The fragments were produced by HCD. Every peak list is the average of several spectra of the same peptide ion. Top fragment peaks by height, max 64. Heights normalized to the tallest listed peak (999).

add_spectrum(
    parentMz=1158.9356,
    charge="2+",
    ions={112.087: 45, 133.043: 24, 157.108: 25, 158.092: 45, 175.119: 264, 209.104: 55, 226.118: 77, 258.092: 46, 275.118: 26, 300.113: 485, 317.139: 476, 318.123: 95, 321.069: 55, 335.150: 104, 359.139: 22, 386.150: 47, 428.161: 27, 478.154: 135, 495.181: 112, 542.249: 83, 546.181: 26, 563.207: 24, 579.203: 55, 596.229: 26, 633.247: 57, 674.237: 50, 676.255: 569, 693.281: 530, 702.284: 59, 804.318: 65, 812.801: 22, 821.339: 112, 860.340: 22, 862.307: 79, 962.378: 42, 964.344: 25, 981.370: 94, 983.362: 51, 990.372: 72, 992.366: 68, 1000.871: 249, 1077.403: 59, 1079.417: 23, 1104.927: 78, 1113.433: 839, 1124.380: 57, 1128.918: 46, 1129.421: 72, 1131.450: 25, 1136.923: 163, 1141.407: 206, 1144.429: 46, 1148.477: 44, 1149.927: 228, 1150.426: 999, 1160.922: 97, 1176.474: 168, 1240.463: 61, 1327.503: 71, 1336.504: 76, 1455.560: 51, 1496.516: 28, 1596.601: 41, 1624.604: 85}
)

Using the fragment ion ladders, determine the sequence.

Precursor: m/z 1158.9356; charge: 2+; neutral mass: 2315.857 Da.

The y series is read from the C-terminus and starts from water plus a proton (19.018):
y1 175.119: +156.101 = R
y ion 335.150: +160.031 = a gap that fits C + G (order open)
y ion 495.181: +160.031 = a gap that fits C + G (order open)
y ion 596.229: +101.048 = T
y ion 693.281: +97.052 = P
y ion 821.339: +128.058 = Q
y ion 981.370: +160.031 = a gap that fits C + G (order open)
y ion 1141.407: +160.037 = a gap that fits C + G (order open)
y ion 1240.463: +99.056 = V
y ion 1327.503: +87.040 = S
y ion 1455.560: +128.057 = Q
MH+ - last y ion: 861.30 = an unread stretch

Series: b; read from: N-terminus; start: a proton (1.007):
b ion 317.139: +316.132 = an unread stretch
b ion 542.249: +225.110 = a gap that fits P + Q (order open)
b ion 702.284: +160.035 = a gap that fits C + G (order open)
b ion 862.307: +160.023 = a gap that fits C + G (order open)
b ion 990.372: +128.065 = Q
b ion 1077.403: +87.031 = S
b ion 1176.474: +99.071 = V
b ion 1336.504: +160.030 = a gap that fits C + G (order open)
b ion 1624.604: +288.100 = an unread stretch

Partial sequence: [316.132][225.110][160.035][160.023]QSV[160.030][160.031]QPT[160.031][160.031]R.

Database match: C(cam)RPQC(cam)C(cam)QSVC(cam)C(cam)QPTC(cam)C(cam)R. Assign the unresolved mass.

316.132 Da is C(cam)R, whose residues add up to 316.132.
225.110 Da is PQ, whose residues add up to 225.111.
160.035 Da is C(cam), whose residues add up to 160.031.
160.023 Da is C(cam), whose residues add up to 160.031.
160.030 Da is C(cam), whose residues add up to 160.031.
160.031 Da is C(cam), whose residues add up to 160.031.
160.031 Da is C(cam), whose residues add up to 160.031.
160.031 Da is C(cam), whose residues add up to 160.031.
Peptide mass: 2315.857 Da (calculated).

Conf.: 0.99
Interpreted peaks:
| m/z | ion |
|---|---|
| 175.119 | y1 |
| 335.150 | y2 |
| 495.181 | y3 |
| 596.229 | y4 |
| 693.281 | y5 |
| 821.339 | y6 |
| 981.370 | y7 |
| 1141.407 | y8 |
| 1240.463 | y9 |
| 1327.503 | y10 |
| 1455.560 | y11 |
| 1000.871 | y15 2+ |
| 317.139 | b2 |
| 542.249 | b4 |
| 702.284 | b5 |
| 862.307 | b6 |
| 990.372 | b7 |
| 1077.403 | b8 |
| 1176.474 | b9 |
| 1336.504 | b10 |
| 1624.604 | b12 |
| 812.801 | b12 2+ |
| 157.108 | y1-H2O |
| 158.092 | y1-NH3 |
| 318.123 | y2-NH3 |
| 478.154 | y3-NH3 |
| 579.203 | y4-NH3 |
| 676.255 | y5-NH3 |
| 804.318 | y6-NH3 |
| 964.344 | y7-NH3 |
| 1124.380 | y8-NH3 |
| 992.366 | y15-NH3 2+ |
| 300.113 | b2-NH3 |
| 133.043 | a1 |
| 962.378 | a7 |
| 1148.477 | a9 |
| 1596.601 | a12 |
| 1149.927 | parent-H2O 2+ |
| 1150.426 | parent-NH3 2+ |
| 226.118 | int. PQ |
| 321.069 | int. C(cam)C(cam) |
| 359.139 | int. PTC(cam) |
| 386.150 | int. PQC(cam) |
| 546.181 | int. PQC(cam)C(cam) |
| 674.237 | int. PQC(cam)C(cam)Q |
| 112.087 | imm. R-NH3 |